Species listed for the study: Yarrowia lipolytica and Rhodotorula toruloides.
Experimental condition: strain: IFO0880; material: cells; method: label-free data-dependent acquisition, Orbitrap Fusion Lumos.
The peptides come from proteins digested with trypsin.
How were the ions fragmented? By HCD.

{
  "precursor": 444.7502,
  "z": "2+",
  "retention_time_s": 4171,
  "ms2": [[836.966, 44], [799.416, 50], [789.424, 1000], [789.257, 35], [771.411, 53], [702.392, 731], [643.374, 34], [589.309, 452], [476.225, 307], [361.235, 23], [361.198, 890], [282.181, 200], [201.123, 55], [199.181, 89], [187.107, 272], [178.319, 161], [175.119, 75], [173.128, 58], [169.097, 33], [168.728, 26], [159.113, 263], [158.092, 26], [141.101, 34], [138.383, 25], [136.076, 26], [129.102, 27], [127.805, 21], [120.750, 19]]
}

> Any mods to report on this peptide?
No, there is none to report.

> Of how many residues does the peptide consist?
7 residues in total.

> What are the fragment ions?
y1-17 at 158.092; a2 at 159.113; b2-18 at 169.097; internal SL-28 at 173.128; y1 at 175.119; b2 at 187.107; internal SL at 201.123; b3-18 at 282.181; y2 at 361.198; y3 at 476.225; y4 at 589.309; y5 at 702.392; y6-18 at 771.411; y6 at 789.424

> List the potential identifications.
VSLLDWR (confidence 99%)

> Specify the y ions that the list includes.
y1, y2, y3, y4, y5 and y6.

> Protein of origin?
RHTO0S05e10352g1_1 (RHTO0S_05e10352g, A0A061B072, Rhodotorula toruloides), residues 827 to 833; the same sequence is also encoded elsewhere (other genes: 2).

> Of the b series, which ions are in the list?
b2.

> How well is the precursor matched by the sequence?
The m/z should be 444.7505 in theory, so the error is -0.7 ppm.